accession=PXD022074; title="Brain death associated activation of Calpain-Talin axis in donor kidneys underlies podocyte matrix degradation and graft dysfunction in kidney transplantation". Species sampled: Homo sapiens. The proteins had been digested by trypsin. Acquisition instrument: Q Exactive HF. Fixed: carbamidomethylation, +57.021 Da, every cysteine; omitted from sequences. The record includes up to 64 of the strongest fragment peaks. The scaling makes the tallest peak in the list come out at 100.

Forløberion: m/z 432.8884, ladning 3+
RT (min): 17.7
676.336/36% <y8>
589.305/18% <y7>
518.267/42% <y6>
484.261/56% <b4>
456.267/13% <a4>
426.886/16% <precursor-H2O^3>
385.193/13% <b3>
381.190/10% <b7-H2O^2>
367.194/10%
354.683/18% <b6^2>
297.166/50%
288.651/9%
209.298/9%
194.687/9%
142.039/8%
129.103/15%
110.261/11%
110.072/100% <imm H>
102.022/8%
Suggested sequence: NRNVHSAGAAGSR 90%
Chemical formula: C50H85N23O18 | Monoisotopic mass: 1295.6443 Da | Share of listed intensity explained: 71% | Precursor neutral mass: 1295.643 Da | Residues whose order the peaks leave open: N1-N3, G8-R13